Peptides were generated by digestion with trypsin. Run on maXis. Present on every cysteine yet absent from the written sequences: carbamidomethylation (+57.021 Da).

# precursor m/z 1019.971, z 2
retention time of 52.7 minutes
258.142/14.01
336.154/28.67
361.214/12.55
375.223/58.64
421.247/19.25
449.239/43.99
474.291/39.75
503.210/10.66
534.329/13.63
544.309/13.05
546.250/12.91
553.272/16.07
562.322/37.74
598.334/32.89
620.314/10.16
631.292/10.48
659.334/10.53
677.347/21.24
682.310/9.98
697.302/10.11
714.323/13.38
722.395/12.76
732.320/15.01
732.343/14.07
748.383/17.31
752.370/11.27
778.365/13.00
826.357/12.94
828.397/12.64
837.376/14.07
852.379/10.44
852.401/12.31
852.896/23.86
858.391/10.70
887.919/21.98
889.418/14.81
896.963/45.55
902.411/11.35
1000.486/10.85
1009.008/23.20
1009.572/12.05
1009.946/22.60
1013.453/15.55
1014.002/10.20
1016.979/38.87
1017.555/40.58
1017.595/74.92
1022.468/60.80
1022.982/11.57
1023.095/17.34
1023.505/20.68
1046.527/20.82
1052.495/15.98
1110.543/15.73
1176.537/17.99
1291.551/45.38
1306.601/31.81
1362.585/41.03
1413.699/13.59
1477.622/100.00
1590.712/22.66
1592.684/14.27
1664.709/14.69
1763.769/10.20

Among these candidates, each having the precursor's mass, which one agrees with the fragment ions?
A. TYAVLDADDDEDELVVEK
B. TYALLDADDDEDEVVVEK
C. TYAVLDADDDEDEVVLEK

Best fit: B
Number of matched b and y ions: 7 for A, 16 for B and 4 for C.

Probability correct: 0.99
Interpreted peaks: 1477.622: y13, 375.223: y3, 1291.551: y11, 449.239: b4, 1362.585: y12, 474.291: y4, 562.322: b5, 336.154: b3, 852.896: y15++ iso1, 1590.712: y14, 887.919: y16++, 677.347: b6, 421.247: a4, 1176.537: y10, 748.383: b7, 1664.709: b15, 258.142: y2-H2O, 534.329: a5, 544.309: b5-H2O, 852.401: y15++, 659.334: b6-H2O, 1763.769: b16